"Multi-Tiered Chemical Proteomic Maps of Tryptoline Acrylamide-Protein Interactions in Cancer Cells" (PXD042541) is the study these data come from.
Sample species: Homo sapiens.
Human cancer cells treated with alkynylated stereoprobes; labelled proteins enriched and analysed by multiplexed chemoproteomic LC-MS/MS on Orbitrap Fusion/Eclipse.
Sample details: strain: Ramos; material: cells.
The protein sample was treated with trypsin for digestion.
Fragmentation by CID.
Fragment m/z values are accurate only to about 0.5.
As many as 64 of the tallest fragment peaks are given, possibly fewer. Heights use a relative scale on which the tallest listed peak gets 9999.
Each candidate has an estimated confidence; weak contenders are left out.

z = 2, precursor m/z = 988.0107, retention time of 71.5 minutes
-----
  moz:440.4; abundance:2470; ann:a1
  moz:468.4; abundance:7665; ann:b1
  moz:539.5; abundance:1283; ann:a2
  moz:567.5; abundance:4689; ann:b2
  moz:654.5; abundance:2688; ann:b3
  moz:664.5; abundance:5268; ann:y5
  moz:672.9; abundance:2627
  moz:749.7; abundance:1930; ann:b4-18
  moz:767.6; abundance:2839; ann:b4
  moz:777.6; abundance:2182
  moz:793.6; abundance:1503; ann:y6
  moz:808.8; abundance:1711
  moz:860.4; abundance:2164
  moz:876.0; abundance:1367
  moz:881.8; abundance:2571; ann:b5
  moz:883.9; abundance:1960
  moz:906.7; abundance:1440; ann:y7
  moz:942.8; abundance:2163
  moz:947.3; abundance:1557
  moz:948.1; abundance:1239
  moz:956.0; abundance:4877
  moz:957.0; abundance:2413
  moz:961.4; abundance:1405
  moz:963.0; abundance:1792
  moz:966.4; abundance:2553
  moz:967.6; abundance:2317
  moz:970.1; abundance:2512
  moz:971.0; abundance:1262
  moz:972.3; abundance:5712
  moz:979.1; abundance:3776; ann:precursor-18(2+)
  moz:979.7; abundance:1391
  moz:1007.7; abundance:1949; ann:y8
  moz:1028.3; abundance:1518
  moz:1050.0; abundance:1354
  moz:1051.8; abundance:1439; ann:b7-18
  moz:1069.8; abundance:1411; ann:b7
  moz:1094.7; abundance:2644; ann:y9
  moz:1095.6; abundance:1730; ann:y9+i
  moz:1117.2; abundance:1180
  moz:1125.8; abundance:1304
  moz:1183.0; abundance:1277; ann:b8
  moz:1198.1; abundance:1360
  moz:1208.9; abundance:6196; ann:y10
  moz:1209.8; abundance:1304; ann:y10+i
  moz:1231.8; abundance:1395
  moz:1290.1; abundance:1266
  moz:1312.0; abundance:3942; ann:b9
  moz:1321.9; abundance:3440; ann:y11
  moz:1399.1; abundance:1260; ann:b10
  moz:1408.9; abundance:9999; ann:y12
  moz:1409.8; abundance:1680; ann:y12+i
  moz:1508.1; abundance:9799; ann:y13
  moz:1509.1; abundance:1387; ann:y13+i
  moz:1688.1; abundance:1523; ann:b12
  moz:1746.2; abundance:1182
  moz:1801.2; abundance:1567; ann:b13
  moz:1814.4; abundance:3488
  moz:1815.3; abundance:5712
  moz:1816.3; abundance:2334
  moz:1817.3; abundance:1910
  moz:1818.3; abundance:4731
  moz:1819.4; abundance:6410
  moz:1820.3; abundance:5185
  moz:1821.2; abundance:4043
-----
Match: [+304.2071]-YVSINSTLESC[+57.0215]ELR (high, 99%)
PTMs: a TMTpro tag on the N-terminus and carbamidomethylation on C11
Chemical formula: C78[13C]7H140N20[15N]2O29S
Backbone bonds with an ion: 12 of 13
From protein: Protein TASOR 2 (TASOR2, Q5VWN6)
Taxon: Homo sapiens
Order not shown by the fragments: C11-E12